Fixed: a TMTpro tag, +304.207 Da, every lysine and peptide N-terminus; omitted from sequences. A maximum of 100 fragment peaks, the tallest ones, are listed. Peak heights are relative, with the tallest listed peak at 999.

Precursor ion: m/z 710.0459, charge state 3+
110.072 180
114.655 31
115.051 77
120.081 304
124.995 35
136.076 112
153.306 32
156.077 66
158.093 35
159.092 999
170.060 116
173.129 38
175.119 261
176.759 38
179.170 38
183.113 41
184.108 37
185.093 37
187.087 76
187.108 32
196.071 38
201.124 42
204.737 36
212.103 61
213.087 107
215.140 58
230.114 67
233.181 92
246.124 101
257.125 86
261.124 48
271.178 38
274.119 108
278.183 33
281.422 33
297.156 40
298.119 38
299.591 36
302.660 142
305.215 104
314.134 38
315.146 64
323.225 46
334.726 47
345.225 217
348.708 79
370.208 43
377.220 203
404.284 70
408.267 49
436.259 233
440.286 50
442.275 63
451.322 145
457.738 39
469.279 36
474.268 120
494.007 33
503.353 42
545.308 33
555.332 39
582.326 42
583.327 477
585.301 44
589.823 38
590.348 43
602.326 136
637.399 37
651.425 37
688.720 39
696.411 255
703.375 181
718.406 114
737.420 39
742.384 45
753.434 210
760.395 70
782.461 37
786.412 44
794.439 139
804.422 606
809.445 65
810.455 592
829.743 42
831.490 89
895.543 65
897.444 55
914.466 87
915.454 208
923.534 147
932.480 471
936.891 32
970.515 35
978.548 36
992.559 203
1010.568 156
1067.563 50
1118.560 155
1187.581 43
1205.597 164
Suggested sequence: MFIGGLSWQTTQEGLR [firm]
Modifications: only the fixed ones | Intensity explained: 67% | Bonds covered: 14 of 15 | Source protein: RNA-binding protein Musashi homolog 1 (Msi1, Q61474) | Residues: 22-37 | Stretches of unproven order: G14-L15
Annotation: int(GG) = 115.05, immonium F = 120.08, y1-NH3 = 158.09, immonium W = 159.09, int(LS-CO) = 173.13, y1 = 175.12, int(LS-H2O) = 183.11, int(LS) = 201.12, int(QT-H2O) = 212.10, int(QT) = 230.11, int(SW-CO) = 246.12, y2-NH3 = 271.18, int(SW) = 274.12, tag ion = 305.22, int(WQ) = 315.15, y3 = 345.23, a1 = 408.27, b1 = 436.26, y8-H2O++ = 457.74, y4 = 474.27, a2 = 555.33, b2 = 583.33, y5-NH3 = 585.30, y5 = 602.33, b3 = 696.41, y6 = 703.38, b4 = 753.43, a5 = 782.46, y7-H2O = 786.41, y7 = 804.42, b5 = 810.46, a6 = 895.54, y8-H2O = 914.47, y8-NH3 = 915.45, b6 = 923.53, y8 = 932.48, b7-H2O = 992.56, b7 = 1010.57, y9 = 1118.56, y10-H2O = 1187.58, y10 = 1205.60

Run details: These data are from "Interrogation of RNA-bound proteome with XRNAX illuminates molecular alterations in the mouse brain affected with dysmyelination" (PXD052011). Organism of origin: Mus musculus. Sample details: material: whole brain. The protease here was trypsin. Mass spectrometer Q Exactive HF-X, fragmentation HCD.